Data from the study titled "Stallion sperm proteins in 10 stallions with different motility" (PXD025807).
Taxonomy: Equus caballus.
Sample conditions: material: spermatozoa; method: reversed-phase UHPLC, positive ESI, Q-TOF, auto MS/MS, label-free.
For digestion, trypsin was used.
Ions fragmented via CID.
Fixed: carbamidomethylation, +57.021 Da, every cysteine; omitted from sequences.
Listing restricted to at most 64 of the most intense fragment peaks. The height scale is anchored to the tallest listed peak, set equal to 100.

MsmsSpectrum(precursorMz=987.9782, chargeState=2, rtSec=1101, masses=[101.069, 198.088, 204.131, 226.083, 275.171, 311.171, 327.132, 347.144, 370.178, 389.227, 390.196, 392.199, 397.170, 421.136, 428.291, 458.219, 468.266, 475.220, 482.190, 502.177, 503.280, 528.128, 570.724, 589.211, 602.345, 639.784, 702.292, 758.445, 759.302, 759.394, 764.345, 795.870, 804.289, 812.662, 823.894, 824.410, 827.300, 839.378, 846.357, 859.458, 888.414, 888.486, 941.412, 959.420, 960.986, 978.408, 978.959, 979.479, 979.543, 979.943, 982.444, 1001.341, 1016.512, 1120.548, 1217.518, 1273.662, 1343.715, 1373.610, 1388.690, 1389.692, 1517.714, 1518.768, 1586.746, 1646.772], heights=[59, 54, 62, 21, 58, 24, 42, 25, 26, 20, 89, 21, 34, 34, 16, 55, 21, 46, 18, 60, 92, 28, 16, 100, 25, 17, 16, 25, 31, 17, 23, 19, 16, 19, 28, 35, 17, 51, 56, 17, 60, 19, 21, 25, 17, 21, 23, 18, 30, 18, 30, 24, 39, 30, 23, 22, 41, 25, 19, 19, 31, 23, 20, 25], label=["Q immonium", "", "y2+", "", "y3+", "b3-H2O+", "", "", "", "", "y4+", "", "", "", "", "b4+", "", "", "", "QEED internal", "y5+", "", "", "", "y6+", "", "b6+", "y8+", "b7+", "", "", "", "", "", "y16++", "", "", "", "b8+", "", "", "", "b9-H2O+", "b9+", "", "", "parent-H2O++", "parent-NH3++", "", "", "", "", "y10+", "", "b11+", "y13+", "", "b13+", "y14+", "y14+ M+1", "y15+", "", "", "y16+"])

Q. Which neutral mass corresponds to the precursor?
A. 1973.942 Da, where the mass equals 2 times (m/z − 1.00728).

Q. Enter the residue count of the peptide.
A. 19 residues in total.

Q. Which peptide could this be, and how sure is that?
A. LSQEEDGSLEEGVVIDAGK - 99%